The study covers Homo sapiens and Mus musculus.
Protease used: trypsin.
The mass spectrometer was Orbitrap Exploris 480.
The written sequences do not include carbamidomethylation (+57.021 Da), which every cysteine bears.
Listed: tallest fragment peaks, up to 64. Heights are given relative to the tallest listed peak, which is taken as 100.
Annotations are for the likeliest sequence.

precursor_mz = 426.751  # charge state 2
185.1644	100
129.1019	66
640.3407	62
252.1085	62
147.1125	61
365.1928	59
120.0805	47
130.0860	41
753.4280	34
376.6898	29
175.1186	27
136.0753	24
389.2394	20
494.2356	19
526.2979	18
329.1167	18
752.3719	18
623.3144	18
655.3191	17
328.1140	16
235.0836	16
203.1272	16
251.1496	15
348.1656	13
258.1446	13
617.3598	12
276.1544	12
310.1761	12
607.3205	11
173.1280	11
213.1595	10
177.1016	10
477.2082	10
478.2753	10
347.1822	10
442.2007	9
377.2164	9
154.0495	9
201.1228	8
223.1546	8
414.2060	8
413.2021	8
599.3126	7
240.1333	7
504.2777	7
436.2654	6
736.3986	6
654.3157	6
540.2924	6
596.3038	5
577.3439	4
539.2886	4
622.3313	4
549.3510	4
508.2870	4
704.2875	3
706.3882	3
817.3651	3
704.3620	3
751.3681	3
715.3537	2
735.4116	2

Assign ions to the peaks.
129.1019 -> y1-H2O, 130.0860 -> y1-NH3, 147.1125 -> y1, 185.1644 -> a2, 213.1595 -> b2, 258.1446 -> y2-H2O, 276.1544 -> y2, 310.1761 -> b3-NH3, 365.1928 -> INH internal, 377.2164 -> y6 2+, 389.2394 -> y3, 478.2753 -> INHL internal, 494.2356 -> NHLE internal, 508.2870 -> y4-H2O, 526.2979 -> y4, 549.3510 -> a5, 577.3439 -> b5, 622.3313 -> y5-H2O, 623.3144 -> y5-NH3, 640.3407 -> y5, 706.3882 -> b6, 735.4116 -> y6-H2O, 736.3986 -> y6-NH3, 753.4280 -> y6

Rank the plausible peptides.
VINHLEK, confident

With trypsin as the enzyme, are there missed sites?
No.

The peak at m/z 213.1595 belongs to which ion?
Peak m/z 213.1595 -> b2: the first 2 residues (VI), charge 1+.

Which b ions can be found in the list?
b2, b5 and b6.

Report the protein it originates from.
T-complex protein 1 subunit theta (CCT8, P50990, Homo sapiens), residues 56 to 62.